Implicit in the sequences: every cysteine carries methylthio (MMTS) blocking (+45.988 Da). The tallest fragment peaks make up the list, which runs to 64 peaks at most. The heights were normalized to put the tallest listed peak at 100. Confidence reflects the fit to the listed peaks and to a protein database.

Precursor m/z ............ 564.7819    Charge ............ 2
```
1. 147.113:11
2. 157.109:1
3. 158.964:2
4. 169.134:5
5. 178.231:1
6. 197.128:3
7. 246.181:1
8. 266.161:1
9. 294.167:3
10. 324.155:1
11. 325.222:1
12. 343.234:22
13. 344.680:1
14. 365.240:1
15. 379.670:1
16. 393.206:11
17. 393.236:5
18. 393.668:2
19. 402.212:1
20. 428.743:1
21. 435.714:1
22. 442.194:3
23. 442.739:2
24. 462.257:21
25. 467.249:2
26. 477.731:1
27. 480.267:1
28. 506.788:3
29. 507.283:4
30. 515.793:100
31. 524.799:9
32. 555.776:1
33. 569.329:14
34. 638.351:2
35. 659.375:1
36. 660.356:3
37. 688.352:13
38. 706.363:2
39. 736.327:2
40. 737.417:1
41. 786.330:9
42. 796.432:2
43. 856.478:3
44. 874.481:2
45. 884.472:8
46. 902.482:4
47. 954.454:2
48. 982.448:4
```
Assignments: precursor-H3PO4^2+ at 515.793; y3 at 343.234; b4-H3PO4 at 462.257; y5 at 569.329; b6-H3PO4 at 688.352; y1 at 147.113; b7-H3PO4^2+ at 393.206; b6 at 786.330; b8-H3PO4 at 884.472; PV-CO internal at 169.134; b3 at 393.236; b8 at 982.448; b2 at 294.167; b7^2+ at 442.194; PV internal at 197.128; y6 at 736.327; y8-H3PO4 at 874.481; b8-H3PO4^2+ at 442.739; y6-H3PO4 at 638.351; b6^2+ at 393.668; a8 at 954.454; y7-H3PO4 at 737.417; PEP internal at 324.155; y3-H2O at 325.222; a3 at 365.240; precursor-H2O^2+ at 555.776; b6-H3PO4^2+ at 344.680; y2 at 246.181
Assignment: RHVS(ph)PEPVK - 99%
Calculated mass: 1127.5489 Da; Precursor error: +0.3 ppm; Share of listed intensity explained: 85%; Bond coverage: 6 of 8; Precursor neutral mass: 1127.549 Da; Residues whose order the peaks leave open: R1-H2, P5-E6

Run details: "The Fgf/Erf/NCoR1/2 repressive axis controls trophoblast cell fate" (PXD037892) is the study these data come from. Species: Mus musculus. Anti-FLAG M2 co-immunoprecipitation from nuclear extracts of Tbl1x-3xFlag trophoblast stem cells; on-bead trypsin/LysC digestion; nano RSLC coupled to Orbitrap Fusion Lumos or Q Exactive HF. The protein sample was treated with trypsin for digestion. Tandem mass spectra were obtained by HCD.